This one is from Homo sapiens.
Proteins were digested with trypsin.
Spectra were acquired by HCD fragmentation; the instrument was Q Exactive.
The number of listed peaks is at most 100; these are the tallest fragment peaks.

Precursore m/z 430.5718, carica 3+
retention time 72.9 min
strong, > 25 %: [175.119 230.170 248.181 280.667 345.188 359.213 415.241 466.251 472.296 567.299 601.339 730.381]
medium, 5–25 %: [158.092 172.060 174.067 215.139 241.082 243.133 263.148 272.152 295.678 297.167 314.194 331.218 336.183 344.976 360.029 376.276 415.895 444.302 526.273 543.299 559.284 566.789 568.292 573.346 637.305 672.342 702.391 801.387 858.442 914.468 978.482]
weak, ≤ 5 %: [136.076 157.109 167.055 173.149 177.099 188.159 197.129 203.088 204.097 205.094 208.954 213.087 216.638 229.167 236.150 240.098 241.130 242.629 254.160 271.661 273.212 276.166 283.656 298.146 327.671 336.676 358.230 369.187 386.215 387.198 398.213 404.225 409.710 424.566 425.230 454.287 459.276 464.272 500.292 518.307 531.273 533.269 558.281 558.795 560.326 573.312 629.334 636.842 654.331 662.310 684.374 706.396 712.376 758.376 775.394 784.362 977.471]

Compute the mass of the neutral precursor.
1288.694 Da = 3 × (m/z − 1.00728).

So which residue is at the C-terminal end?
Arginine, symbol R.

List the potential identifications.
1. [TMT6plex]-ELEEQTRR (confident)

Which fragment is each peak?
157.109 = y1-H2O | 158.092 = y1-NH3 | 175.119 = y1 | 215.139 = internal LE-CO | 216.638 = y3^2 | 230.170 = tag ion | 243.133 = internal LE | 271.661 = y4-H2O^2 | 272.152 = y4-NH3^2 | 280.667 = y4^2 | 314.194 = y2-NH3 | 331.218 = y2 | 336.183 = y5-H2O^2 | 336.676 = y5-NH3^2 | 345.188 = y5^2 | 359.213 = b1 | 386.215 = internal QTR | 409.710 = y6^2 | 415.241 = y3-NH3 | 424.566 = precursor-H2O^3 | 444.302 = a2 | 454.287 = b2-H2O | 466.251 = y7^2 | 472.296 = b2 | 543.299 = y4-NH3 | 560.326 = y4 | 573.346 = a3 | 601.339 = b3 | 672.342 = y5-NH3 | 702.391 = a4 | 712.376 = b4-H2O | 730.381 = b4 | 801.387 = y6-NH3 | 858.442 = b5 | 914.468 = y7-NH3

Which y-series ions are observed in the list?
y1, y2, y3, y4, y5, y6 and y7.

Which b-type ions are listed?
b1, b2, b3, b4 and b5.

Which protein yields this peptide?
Moesin (MSN, P26038), residues 364 to 371.

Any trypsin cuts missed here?
Yes: after R7 (1 in all).